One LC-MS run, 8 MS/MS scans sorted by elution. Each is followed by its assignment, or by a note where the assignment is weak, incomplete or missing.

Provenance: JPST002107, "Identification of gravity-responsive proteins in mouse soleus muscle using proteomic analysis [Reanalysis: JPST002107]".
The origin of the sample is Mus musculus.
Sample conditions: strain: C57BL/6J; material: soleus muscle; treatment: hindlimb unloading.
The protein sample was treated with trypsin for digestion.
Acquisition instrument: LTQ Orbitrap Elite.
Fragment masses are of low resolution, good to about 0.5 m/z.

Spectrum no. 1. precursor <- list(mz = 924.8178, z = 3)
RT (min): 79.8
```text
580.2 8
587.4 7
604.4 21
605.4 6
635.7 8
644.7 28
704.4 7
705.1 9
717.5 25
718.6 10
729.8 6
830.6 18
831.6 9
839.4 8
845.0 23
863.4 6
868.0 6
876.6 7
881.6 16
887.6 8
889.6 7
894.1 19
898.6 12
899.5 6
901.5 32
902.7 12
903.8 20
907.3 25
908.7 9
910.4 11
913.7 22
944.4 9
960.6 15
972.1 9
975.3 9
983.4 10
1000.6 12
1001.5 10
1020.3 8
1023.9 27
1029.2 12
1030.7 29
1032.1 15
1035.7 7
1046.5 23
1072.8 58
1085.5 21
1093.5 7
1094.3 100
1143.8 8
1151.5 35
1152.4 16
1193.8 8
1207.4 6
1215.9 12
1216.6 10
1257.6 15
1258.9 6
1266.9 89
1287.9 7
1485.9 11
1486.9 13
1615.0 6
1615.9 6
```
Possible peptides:
1. LQTEN[+0.9840]GELSRQLDEKEALISQLTR (85%)
Matched peaks:
```text
580.2 8 [y10²⁺]
587.4 7 [unknown]
604.4 21 [y5]
605.4 6 [y5 M+1]
635.7 8 [unknown]
644.7 28 [unknown]
704.4 7 [unknown]
705.1 9 [unknown]
717.5 25 [y6]
718.6 10 [y6 M+1]
729.8 6 [unknown]
830.6 18 [y7]
831.6 9 [y7 M+1]
839.4 8 [unknown]
845.0 23 [unknown]
863.4 6 [unknown]
868.0 6 [unknown]
876.6 7 [unknown]
881.6 16 [unknown]
887.6 8 [unknown]
889.6 7 [unknown]
894.1 19 [unknown]
898.6 12 [unknown]
899.5 6 [unknown]
901.5 32 [y8]
902.7 12 [y8 M+1]
903.8 20 [unknown]
907.3 25 [unknown]
908.7 9 [unknown]
910.4 11 [unknown]
913.7 22 [unknown]
944.4 9 [y16²⁺]
960.6 15 [unknown]
972.1 9 [b17²⁺]
975.3 9 [unknown]
983.4 10 [unknown]
1000.6 12 [y17²⁺]
1001.5 10 [unknown]
1020.3 8 [unknown]
1023.9 27 [unknown]
1029.2 12 [unknown]
1030.7 29 [y9]
1032.1 15 [unknown]
1035.7 7 [unknown]
1046.5 23 [unknown]
1072.8 58 [unknown]
1085.5 21 [unknown]
1093.5 7 [unknown]
1094.3 100 [unknown]
1143.8 8 [unknown]
1151.5 35 [y20²⁺]
1152.4 16 [unknown]
1193.8 8 [unknown]
1207.4 6 [unknown]
1215.9 12 [y21²⁺]
1216.6 10 [unknown]
1257.6 15 [b11]
1258.9 6 [unknown]
1266.9 89 [unknown]
1287.9 7 [y11]
1485.9 11 [b13]
1486.9 13 [unknown]
1615.0 6 [b14]
1615.9 6 [b14 M+1]
```

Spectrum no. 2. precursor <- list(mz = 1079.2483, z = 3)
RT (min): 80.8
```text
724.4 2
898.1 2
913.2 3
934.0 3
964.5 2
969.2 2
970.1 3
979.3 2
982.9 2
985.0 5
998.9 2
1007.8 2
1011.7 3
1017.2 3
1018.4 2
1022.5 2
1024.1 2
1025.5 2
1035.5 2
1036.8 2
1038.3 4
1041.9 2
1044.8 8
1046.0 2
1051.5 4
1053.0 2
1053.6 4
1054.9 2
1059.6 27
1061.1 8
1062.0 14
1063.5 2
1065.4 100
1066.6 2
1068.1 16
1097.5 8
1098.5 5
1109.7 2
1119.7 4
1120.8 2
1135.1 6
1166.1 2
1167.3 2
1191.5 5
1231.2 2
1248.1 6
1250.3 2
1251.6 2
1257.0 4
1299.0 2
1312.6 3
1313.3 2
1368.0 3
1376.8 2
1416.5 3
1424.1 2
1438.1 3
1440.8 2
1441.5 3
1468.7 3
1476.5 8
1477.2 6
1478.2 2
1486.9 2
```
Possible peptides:
1. K[+43.0058]IAEQELLDASERVQLLHTQNTSLINTK (30%)
2. [+43.0058]-KIAEQELLDASERVQLLHTQNTSLINTK (10%)
Matched peaks for the leading candidate:
```text
724.4 2 [unknown]
898.1 2 [unknown]
913.2 3 [unknown]
934.0 3 [unknown]
964.5 2 [unknown]
969.2 2 [unknown]
970.1 3 [unknown]
979.3 2 [unknown]
982.9 2 [unknown]
985.0 5 [unknown]
998.9 2 [unknown]
1007.8 2 [unknown]
1011.7 3 [unknown]
1017.2 3 [unknown]
1018.4 2 [unknown]
1022.5 2 [unknown]
1024.1 2 [unknown]
1025.5 2 [unknown]
1035.5 2 [unknown]
1036.8 2 [unknown]
1038.3 4 [unknown]
1041.9 2 [unknown]
1044.8 8 [unknown]
1046.0 2 [unknown]
1051.5 4 [unknown]
1053.0 2 [unknown]
1053.6 4 [unknown]
1054.9 2 [unknown]
1059.6 27 [unknown]
1061.1 8 [unknown]
1062.0 14 [unknown]
1063.5 2 [unknown]
1065.4 100 [b9-H2O]
1066.6 2 [unknown]
1068.1 16 [y19-H2O²⁺]
1097.5 8 [unknown]
1098.5 5 [unknown]
1109.7 2 [unknown]
1119.7 4 [y10]
1120.8 2 [y10 M+1]
1135.1 6 [unknown]
1166.1 2 [unknown]
1167.3 2 [unknown]
1191.5 5 [unknown]
1231.2 2 [unknown]
1248.1 6 [unknown]
1250.3 2 [unknown]
1251.6 2 [unknown]
1257.0 4 [unknown]
1299.0 2 [unknown]
1312.6 3 [unknown]
1313.3 2 [unknown]
1368.0 3 [unknown]
1376.8 2 [unknown]
1416.5 3 [unknown]
1424.1 2 [unknown]
1438.1 3 [unknown]
1440.8 2 [unknown]
1441.5 3 [unknown]
1468.7 3 [unknown]
1476.5 8 [y26²⁺]
1477.2 6 [unknown]
1478.2 2 [unknown]
1486.9 2 [unknown]
```

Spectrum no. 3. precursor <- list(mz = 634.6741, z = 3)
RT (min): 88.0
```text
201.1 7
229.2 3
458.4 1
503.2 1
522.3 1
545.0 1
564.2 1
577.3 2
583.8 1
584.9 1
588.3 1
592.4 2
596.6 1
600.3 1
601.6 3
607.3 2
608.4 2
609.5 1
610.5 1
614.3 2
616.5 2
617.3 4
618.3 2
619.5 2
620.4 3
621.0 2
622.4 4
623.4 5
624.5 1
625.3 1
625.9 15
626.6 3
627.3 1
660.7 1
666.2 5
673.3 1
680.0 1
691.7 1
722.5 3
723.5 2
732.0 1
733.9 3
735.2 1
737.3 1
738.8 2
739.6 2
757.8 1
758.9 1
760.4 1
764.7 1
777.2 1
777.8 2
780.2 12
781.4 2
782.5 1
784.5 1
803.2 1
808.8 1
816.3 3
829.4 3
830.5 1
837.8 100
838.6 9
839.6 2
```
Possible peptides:
1. DIDDLELTLAKVEK[+43.0058]EK (35%)
2. DIDDLELTLAKVEKEK[+43.0058] (30%)
3. DIDDLELTLAK[+43.0058]VEKEK (20%)
Matched peaks for the leading candidate:
```text
201.1 7 [a2]
229.2 3 [b2]
458.4 1 [unknown]
503.2 1 [unknown]
522.3 1 [unknown]
545.0 1 [unknown]
564.2 1 [unknown]
577.3 2 [unknown]
583.8 1 [unknown]
584.9 1 [unknown]
588.3 1 [unknown]
592.4 2 [y10-H2O²⁺]
596.6 1 [unknown]
600.3 1 [unknown]
601.6 3 [y10²⁺]
607.3 2 [unknown]
608.4 2 [unknown]
609.5 1 [unknown]
610.5 1 [unknown]
614.3 2 [b11²⁺]
616.5 2 [unknown]
617.3 4 [unknown]
618.3 2 [unknown]
619.5 2 [unknown]
620.4 3 [unknown]
621.0 2 [unknown]
622.4 4 [unknown]
623.4 5 [unknown]
624.5 1 [unknown]
625.3 1 [unknown]
625.9 15 [unknown]
626.6 3 [unknown]
627.3 1 [unknown]
660.7 1 [unknown]
666.2 5 [y11²⁺]
673.3 1 [unknown]
680.0 1 [unknown]
691.7 1 [unknown]
722.5 3 [y12²⁺]
723.5 2 [unknown]
732.0 1 [unknown]
733.9 3 [unknown]
735.2 1 [unknown]
737.3 1 [unknown]
738.8 2 [unknown]
739.6 2 [unknown]
757.8 1 [unknown]
758.9 1 [unknown]
760.4 1 [unknown]
764.7 1 [unknown]
777.2 1 [unknown]
777.8 2 [unknown]
780.2 12 [y13²⁺]
781.4 2 [unknown]
782.5 1 [unknown]
784.5 1 [unknown]
803.2 1 [unknown]
808.8 1 [unknown]
816.3 3 [unknown]
829.4 3 [unknown]
830.5 1 [unknown]
837.8 100 [y14²⁺]
838.6 9 [unknown]
839.6 2 [unknown]
```

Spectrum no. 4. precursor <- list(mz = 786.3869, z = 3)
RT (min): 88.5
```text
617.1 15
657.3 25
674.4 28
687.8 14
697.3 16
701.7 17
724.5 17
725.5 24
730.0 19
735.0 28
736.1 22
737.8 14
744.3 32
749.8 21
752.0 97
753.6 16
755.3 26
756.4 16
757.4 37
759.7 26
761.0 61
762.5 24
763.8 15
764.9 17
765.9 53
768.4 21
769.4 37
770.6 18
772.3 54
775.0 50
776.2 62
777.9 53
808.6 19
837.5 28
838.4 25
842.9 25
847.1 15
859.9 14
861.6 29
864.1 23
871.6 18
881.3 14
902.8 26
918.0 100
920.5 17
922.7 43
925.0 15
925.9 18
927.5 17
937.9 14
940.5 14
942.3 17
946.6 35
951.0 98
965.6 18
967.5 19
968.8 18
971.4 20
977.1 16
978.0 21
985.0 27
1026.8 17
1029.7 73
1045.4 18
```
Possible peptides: not identified

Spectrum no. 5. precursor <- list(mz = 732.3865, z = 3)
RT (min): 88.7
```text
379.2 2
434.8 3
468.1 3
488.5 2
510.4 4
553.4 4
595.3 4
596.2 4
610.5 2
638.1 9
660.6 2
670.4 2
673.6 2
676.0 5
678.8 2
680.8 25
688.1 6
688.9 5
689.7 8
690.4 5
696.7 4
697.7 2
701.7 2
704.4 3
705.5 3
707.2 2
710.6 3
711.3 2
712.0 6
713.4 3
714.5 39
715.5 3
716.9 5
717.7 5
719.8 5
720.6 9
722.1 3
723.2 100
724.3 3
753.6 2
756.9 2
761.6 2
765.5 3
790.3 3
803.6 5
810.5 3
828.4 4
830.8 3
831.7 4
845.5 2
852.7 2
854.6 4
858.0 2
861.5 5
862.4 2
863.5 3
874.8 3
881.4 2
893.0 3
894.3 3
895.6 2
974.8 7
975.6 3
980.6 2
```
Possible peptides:
1. [+57.0215]-GVYEKVGEATETALTTLVEK (25%)
2. GVYE[+57.0215]KVGEATETALTTLVEK (5%)
Matched peaks for the leading candidate:
```text
379.2 2 [unknown]
434.8 3 [unknown]
468.1 3 [unknown]
488.5 2 [unknown]
510.4 4 [unknown]
553.4 4 [unknown]
595.3 4 [unknown]
596.2 4 [unknown]
610.5 2 [unknown]
638.1 9 [unknown]
660.6 2 [unknown]
670.4 2 [unknown]
673.6 2 [unknown]
676.0 5 [unknown]
678.8 2 [unknown]
680.8 25 [unknown]
688.1 6 [unknown]
688.9 5 [unknown]
689.7 8 [unknown]
690.4 5 [y6]
696.7 4 [unknown]
697.7 2 [unknown]
701.7 2 [unknown]
704.4 3 [unknown]
705.5 3 [unknown]
707.2 2 [unknown]
710.6 3 [unknown]
711.3 2 [unknown]
712.0 6 [unknown]
713.4 3 [unknown]
714.5 39 [unknown]
715.5 3 [unknown]
716.9 5 [unknown]
717.7 5 [unknown]
719.8 5 [unknown]
720.6 9 [unknown]
722.1 3 [unknown]
723.2 100 [y14-H2O²⁺]
724.3 3 [unknown]
753.6 2 [unknown]
756.9 2 [unknown]
761.6 2 [unknown]
765.5 3 [unknown]
790.3 3 [unknown]
803.6 5 [unknown]
810.5 3 [unknown]
828.4 4 [unknown]
830.8 3 [unknown]
831.7 4 [unknown]
845.5 2 [unknown]
852.7 2 [unknown]
854.6 4 [unknown]
858.0 2 [unknown]
861.5 5 [unknown]
862.4 2 [unknown]
863.5 3 [unknown]
874.8 3 [unknown]
881.4 2 [unknown]
893.0 3 [unknown]
894.3 3 [unknown]
895.6 2 [unknown]
974.8 7 [unknown]
975.6 3 [unknown]
980.6 2 [unknown]
```

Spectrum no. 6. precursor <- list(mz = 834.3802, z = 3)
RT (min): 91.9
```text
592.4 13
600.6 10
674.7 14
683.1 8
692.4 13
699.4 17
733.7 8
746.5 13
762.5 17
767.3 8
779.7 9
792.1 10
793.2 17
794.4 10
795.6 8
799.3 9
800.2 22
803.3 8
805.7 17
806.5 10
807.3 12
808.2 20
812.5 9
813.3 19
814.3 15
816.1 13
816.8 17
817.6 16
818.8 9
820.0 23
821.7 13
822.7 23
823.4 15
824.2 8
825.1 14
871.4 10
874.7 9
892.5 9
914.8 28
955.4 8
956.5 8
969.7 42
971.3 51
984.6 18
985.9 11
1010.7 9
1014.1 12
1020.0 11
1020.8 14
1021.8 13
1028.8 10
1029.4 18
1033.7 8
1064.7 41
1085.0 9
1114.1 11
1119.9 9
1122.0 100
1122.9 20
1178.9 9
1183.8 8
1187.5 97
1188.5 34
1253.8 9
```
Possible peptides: no confident match

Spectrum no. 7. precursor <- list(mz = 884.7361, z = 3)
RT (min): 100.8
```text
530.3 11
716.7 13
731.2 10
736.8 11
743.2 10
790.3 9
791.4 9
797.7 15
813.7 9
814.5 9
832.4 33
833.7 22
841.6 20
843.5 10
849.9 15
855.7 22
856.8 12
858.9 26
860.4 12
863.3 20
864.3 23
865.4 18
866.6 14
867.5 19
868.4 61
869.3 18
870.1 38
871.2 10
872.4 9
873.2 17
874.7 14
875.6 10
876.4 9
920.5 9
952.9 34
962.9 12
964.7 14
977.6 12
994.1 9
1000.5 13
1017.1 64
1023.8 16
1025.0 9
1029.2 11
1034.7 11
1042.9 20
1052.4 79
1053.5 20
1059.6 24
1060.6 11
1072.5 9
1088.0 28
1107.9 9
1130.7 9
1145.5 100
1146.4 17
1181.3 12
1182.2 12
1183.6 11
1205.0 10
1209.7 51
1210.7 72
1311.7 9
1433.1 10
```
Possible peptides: no confident match

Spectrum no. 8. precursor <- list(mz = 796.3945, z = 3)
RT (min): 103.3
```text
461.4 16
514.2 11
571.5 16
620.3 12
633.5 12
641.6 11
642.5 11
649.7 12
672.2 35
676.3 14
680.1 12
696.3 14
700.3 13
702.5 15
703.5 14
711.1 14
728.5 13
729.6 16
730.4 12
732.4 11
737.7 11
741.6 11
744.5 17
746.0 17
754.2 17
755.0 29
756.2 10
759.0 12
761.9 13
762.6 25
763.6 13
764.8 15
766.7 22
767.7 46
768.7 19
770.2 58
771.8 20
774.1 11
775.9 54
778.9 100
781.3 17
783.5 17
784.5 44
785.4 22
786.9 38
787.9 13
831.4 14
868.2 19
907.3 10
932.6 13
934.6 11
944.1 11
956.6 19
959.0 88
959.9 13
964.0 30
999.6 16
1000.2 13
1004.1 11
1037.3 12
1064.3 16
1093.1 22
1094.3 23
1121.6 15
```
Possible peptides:
1. [+43.0058]-ENKNLQQEISDLTEQIAEGGK (80%)
Matched peaks:
```text
461.4 16 [y5]
514.2 11 [unknown]
571.5 16 [unknown]
620.3 12 [unknown]
633.5 12 [unknown]
641.6 11 [unknown]
642.5 11 [unknown]
649.7 12 [unknown]
672.2 35 [b11²⁺]
676.3 14 [unknown]
680.1 12 [unknown]
696.3 14 [unknown]
700.3 13 [unknown]
702.5 15 [y7]
703.5 14 [unknown]
711.1 14 [unknown]
728.5 13 [b12²⁺]
729.6 16 [unknown]
730.4 12 [unknown]
732.4 11 [unknown]
737.7 11 [unknown]
741.6 11 [unknown]
744.5 17 [unknown]
746.0 17 [unknown]
754.2 17 [unknown]
755.0 29 [unknown]
756.2 10 [unknown]
759.0 12 [unknown]
761.9 13 [unknown]
762.6 25 [unknown]
763.6 13 [unknown]
764.8 15 [unknown]
766.7 22 [unknown]
767.7 46 [unknown]
768.7 19 [unknown]
770.2 58 [b6 or b13-H2O²⁺]
771.8 20 [unknown]
774.1 11 [unknown]
775.9 54 [unknown]
778.9 100 [b13²⁺]
781.3 17 [unknown]
783.5 17 [unknown]
784.5 44 [unknown]
785.4 22 [unknown]
786.9 38 [unknown]
787.9 13 [unknown]
831.4 14 [y8]
868.2 19 [unknown]
907.3 10 [unknown]
932.6 13 [y9]
934.6 11 [unknown]
944.1 11 [unknown]
956.6 19 [unknown]
959.0 88 [unknown]
959.9 13 [unknown]
964.0 30 [b16²⁺]
999.6 16 [b17²⁺ or a8]
1000.2 13 [unknown]
1004.1 11 [unknown]
1037.3 12 [unknown]
1064.3 16 [b18²⁺]
1093.1 22 [unknown]
1094.3 23 [unknown]
1121.6 15 [unknown]
```